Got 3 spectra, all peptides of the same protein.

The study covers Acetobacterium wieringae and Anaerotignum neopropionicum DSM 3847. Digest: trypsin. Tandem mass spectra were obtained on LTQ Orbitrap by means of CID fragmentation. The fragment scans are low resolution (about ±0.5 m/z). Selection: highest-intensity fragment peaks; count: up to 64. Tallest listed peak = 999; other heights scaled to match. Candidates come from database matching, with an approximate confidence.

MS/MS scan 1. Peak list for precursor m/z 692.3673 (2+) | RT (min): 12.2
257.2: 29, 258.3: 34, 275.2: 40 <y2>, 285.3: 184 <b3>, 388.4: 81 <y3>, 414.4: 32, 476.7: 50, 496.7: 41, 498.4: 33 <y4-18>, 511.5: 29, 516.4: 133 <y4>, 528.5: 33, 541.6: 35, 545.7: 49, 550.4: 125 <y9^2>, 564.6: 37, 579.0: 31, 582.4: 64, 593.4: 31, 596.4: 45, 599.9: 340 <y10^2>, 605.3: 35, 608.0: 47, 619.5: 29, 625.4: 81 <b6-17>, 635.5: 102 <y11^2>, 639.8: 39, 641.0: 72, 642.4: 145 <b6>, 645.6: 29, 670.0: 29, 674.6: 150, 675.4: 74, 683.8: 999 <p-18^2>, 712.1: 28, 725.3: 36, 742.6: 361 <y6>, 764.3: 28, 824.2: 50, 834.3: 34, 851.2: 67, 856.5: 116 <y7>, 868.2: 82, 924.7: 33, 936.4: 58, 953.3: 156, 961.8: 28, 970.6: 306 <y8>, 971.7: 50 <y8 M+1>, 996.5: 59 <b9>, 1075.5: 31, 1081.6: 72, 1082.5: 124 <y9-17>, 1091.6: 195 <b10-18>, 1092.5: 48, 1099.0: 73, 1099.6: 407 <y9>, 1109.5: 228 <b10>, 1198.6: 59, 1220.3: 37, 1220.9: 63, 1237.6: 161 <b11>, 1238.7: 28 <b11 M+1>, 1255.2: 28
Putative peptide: NAVENNPEKIQK
Certainty: 0.99

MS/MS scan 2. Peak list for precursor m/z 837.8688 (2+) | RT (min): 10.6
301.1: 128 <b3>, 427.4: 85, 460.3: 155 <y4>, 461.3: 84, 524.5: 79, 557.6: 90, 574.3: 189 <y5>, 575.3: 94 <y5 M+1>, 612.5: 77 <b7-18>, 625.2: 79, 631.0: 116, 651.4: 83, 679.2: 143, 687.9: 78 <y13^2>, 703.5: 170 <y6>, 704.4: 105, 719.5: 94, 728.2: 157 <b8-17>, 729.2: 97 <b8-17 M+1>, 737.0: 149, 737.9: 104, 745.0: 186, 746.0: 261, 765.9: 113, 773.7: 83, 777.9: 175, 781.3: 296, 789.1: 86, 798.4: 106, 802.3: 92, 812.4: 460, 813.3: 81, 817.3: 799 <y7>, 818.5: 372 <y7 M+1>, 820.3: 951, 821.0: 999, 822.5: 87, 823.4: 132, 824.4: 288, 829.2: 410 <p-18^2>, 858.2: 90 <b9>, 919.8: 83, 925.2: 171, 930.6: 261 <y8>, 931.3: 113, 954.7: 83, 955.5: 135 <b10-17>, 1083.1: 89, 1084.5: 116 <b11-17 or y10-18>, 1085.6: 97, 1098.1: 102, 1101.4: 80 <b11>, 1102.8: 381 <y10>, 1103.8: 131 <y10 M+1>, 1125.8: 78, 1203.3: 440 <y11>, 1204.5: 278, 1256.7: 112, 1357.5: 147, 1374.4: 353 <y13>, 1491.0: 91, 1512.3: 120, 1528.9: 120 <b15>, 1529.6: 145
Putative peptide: NADGNTGDINENGQQK
Certainty: 0.99

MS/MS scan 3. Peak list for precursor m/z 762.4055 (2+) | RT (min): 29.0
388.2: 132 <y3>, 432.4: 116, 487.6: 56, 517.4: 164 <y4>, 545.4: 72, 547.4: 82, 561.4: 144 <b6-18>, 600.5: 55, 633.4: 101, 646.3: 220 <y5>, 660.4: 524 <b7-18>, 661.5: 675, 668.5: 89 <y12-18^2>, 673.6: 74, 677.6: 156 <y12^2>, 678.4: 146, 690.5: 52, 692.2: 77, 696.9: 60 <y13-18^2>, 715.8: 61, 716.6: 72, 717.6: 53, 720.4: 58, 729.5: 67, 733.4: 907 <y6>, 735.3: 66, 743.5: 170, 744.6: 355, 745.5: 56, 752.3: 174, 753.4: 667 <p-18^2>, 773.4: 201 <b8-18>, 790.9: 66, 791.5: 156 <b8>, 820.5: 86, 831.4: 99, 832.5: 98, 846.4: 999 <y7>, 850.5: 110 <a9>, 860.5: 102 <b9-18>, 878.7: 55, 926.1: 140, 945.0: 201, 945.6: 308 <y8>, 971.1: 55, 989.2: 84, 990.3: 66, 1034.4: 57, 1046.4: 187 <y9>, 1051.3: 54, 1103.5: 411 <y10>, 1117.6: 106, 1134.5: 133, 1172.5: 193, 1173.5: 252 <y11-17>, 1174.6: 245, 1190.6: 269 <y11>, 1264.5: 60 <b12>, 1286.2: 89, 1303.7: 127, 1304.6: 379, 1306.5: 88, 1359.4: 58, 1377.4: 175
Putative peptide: IGYSGTVLSEEQIK
Certainty: 0.99

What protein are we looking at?
Putative thiamine biosynthesis protein (CLNEO_01630, A0A136WHW1, Anaerotignum neopropionicum).

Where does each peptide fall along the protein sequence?
NADGNTGDINENGQQK (27-42), IGYSGTVLSEEQIK (151-164), NAVENNPEKIQK (240-251).

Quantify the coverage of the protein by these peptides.
covered=42; length=344 residues; coverage=12%